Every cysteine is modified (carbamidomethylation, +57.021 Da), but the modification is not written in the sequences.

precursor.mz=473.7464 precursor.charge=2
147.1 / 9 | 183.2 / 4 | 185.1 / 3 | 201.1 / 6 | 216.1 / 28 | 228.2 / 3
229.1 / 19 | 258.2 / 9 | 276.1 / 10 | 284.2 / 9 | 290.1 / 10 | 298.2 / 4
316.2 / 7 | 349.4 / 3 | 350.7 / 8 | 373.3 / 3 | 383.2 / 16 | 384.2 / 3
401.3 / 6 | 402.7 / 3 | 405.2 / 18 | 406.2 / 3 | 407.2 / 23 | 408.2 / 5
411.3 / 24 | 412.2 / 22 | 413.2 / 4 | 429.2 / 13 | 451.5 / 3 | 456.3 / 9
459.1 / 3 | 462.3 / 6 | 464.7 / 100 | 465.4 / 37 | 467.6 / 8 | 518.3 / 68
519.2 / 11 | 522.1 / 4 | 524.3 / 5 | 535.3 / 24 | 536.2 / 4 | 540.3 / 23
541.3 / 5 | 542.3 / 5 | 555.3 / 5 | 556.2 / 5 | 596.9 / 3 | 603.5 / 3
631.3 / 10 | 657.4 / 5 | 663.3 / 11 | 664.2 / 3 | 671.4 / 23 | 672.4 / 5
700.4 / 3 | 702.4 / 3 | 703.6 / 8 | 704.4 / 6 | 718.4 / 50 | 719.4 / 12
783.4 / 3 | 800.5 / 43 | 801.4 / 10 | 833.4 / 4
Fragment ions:
* 464.7 = prec-18^2+
* 518.3 = y4
* 718.4 = y6
* 411.3 = b4-18
* 229.1 = b2
* 405.2 = y3
* 429.2 = b4
* 719.4 = y6 13C
* 519.2 = y4 13C
* 631.3 = y5
* 290.1 = y2
* 201.1 = a2
* 401.3 = a4
* 542.3 = b5
* 657.4 = b6
* 524.3 = b5-18
* 298.2 = b3-18
* 833.4 = y7
* 700.4 = y6-18
* 406.2 = y3 13C
Suggested sequence: LDSIIDDR, probability 0.99
Chemical formula: C39H67N11O16
Precursor mass error: +1.6 ppm
Intensity explained: 47%
Bond coverage: 6 of 7
Organism: Homo sapiens
Neutral mass: 945.478 Da

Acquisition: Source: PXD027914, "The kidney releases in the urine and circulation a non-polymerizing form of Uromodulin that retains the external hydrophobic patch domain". The sample derives from Homo sapiens. The sample: method: Orbitrap Fusion Lumos, trypsin digest, CID. Proteins were cut into peptides with trypsin. MS2 fragmentation method: CID. The fragment scans are low resolution (about ±0.5 m/z).